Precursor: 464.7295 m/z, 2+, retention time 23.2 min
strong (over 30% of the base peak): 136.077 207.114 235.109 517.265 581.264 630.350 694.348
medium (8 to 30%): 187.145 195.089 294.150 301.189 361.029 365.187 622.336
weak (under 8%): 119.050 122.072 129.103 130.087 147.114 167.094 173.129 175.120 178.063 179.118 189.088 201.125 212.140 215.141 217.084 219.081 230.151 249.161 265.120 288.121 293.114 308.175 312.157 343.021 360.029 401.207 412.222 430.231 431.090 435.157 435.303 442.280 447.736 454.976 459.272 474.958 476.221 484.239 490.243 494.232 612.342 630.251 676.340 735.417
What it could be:
#1 AYLSEAM(ox)K (confidence 99%)
Share of listed intensity explained: 81%
Source protein: Nuclear receptor-binding factor 2 (NRBF2, Q96F24)
Residues: 39-46
Precursor neutral mass: 927.444 Da
Order taken from the database: A1-Y2
Fragment ions: 207.114 a2, 136.077 imm Y, 630.350 y6-CH4SO, 235.109 b2, 581.264 y5, 694.348 y6, 517.265 y5-CH4SO, 365.187 y3, 294.150 y2, 301.189 y3-CH4SO, 230.151 y2-CH4SO, 129.103 y1-H2O, 288.121 int SEA, 147.114 y1, 430.231 y4-CH4SO, 217.084 int SE, 494.232 y4, 435.157 int SEAM(ox), 130.087 y1-NH3, 201.125 int LS, 401.207 int LSEA, 676.340 y6-H2O, 189.088 int SE-CO, 476.221 y4-H2O, 173.129 int LS-CO, 219.081 int AM(ox)

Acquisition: The biological source of the sample is Homo sapiens. The fragmentation method was HCD.